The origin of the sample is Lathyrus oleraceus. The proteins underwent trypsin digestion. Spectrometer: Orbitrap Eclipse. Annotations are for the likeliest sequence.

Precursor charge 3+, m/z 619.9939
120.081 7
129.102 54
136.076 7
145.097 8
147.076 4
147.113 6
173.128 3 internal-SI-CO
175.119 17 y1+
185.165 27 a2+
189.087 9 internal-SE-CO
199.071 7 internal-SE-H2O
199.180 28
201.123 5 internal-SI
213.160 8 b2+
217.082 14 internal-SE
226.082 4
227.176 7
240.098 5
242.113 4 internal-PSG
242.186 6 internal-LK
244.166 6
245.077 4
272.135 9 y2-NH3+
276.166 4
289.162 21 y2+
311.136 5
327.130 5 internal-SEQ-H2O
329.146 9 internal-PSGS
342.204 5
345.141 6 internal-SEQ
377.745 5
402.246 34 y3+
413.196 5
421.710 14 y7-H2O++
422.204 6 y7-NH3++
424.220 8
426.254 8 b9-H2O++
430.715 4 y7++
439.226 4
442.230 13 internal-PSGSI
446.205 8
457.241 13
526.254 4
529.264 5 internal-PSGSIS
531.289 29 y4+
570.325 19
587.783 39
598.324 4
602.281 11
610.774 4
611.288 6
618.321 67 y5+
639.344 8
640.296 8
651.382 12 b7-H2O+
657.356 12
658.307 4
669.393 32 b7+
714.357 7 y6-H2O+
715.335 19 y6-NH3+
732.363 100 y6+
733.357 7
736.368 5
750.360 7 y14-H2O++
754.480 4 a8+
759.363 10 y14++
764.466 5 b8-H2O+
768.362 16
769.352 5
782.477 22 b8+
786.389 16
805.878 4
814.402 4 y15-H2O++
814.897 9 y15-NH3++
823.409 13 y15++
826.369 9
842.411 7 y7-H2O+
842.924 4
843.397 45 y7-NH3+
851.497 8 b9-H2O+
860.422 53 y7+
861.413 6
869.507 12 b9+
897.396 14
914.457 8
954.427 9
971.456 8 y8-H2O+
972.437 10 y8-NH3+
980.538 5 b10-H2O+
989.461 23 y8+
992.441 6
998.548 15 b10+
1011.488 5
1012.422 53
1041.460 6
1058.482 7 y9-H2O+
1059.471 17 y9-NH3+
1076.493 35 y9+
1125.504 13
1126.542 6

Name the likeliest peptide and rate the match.
VLKPSGSISEQNSEINR, 99%